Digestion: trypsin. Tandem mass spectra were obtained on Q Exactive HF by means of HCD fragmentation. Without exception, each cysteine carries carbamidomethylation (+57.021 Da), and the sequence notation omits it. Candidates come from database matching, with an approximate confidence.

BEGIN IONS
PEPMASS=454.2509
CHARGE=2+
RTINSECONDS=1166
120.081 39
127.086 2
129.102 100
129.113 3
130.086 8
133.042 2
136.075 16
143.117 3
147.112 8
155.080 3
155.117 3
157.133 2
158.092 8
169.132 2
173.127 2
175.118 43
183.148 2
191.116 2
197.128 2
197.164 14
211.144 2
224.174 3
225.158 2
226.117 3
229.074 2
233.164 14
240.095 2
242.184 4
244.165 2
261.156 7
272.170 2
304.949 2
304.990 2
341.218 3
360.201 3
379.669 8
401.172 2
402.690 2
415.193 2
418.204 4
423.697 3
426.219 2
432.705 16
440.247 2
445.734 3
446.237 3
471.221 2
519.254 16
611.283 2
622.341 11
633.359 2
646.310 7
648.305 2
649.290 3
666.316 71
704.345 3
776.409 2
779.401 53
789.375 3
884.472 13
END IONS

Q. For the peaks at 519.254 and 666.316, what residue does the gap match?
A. The peaks are 147.062 apart, matching phenylalanine (F) with residue mass 147.068.

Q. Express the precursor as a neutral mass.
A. 906.487 Da, where the mass equals 2 times (m/z − 1.00728).

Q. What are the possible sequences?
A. KLFTNER
Posterior probability: 0.99

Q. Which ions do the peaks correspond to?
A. y5 666.316; y6 779.401; y1 175.118; imm(F) 120.081; y4 519.254; y1-NH3 158.092; y3 418.204; b2 242.184; b2-H2O 224.174; imm(R) 129.113; y5-NH3 649.290; precursor-NH3 2+ 445.734; y5-H2O 648.305; b2-NH3 225.158; y3-NH3 401.172

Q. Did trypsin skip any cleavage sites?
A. Yes, 1; the enzyme did not cut after K1.